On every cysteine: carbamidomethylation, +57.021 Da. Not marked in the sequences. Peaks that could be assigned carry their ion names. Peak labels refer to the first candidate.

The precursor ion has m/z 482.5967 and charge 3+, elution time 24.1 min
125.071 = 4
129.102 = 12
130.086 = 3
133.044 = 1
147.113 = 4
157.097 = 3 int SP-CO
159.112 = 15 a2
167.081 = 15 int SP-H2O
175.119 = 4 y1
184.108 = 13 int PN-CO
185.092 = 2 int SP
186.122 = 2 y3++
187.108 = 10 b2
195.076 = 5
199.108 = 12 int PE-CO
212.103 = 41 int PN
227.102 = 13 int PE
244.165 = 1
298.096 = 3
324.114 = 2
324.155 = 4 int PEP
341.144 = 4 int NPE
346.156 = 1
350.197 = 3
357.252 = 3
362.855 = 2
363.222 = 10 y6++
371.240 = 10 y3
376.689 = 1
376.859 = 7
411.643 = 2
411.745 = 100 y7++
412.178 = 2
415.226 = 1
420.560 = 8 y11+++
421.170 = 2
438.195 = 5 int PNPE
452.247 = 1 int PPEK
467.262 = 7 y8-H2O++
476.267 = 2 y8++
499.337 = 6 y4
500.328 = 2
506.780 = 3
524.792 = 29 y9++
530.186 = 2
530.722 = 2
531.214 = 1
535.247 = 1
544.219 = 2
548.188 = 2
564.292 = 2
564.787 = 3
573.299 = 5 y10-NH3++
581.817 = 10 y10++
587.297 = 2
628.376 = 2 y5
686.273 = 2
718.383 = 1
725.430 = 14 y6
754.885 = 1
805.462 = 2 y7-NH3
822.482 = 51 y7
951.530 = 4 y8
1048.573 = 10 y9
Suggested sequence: VSPNPEPPEKPVR
Reliability: firm
PTMs: none; Formula: C64H104N18O20; Theoretical neutral mass: 1444.7674 Da; Precursor error: +0.6 ppm; Bond coverage: 10 of 12; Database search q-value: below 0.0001; Protein match: Bridging integrator 2 (BIN2, Q9UBW5); Position in protein: 465-477; Specificity: one end was not made by the enzyme

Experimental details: The material is from Homo sapiens. The digestion used trypsin. Mass spectrometer LTQ Orbitrap Elite, fragmentation HCD.